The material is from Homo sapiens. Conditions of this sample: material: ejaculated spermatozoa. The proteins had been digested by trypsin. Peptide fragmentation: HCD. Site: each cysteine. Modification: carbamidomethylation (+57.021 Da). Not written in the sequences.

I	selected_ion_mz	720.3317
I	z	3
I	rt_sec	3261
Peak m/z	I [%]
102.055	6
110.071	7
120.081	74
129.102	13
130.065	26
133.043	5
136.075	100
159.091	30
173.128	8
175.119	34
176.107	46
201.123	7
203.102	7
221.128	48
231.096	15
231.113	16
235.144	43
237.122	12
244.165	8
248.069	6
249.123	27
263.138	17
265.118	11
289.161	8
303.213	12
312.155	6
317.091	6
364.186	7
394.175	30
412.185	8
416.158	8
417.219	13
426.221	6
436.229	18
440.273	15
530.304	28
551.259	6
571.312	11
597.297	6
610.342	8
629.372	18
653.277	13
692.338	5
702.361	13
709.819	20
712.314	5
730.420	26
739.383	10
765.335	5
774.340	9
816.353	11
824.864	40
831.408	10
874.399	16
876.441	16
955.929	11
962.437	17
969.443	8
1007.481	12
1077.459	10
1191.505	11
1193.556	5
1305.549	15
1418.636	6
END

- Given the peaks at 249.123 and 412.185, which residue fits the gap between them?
  Taking the difference yields 163.062, in agreement with tyrosine (Y), residue mass 163.063.

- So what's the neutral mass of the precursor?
  Neutral mass: 2157.973 Da; formula: (m/z − 1.00728) × 3.

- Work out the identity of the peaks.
  175.119 y1 +R; 303.213 y2 +K; 440.273 y3 +H; 571.312 y4 +M; 962.437 y7 +MEM; 1077.459 y8 +D; 1191.505 y9 +N; 1305.549 y10 +N; 653.277 y10^2; 1418.636 y11 +L; 709.819 y11^2; 774.340 y12^2 +E; 824.864 y13^2 +T; 874.399 y14^2 +V; 955.929 y15^2 +Y; 249.123 b2 +FT; 412.185 b3 +Y; 765.335 y12-18^2; 816.353 y13-17^2; 231.113 b2-18; 394.175 b3-18; 221.128 a2; 173.128 internal VT-28; 201.123 internal VT; 203.102 internal TE-28; 231.096 internal TE; 235.144 internal YV-28; 237.122 internal TY-28; 263.138 internal YV; 265.118 internal TY; 364.186 internal TYV; 102.055 E immonium; 110.071 H immonium; 120.081 F immonium; 136.075 Y immonium

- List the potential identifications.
  1. FTYVTELNNDMEMMHKR - secure

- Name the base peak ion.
  The ion observed at m/z 136.075 is Y immonium. It represents the immonium ion of tyrosine.

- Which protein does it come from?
  Coiled-coil domain-containing protein 63 (CCDC63, Q8NA47), residues 337 to 353.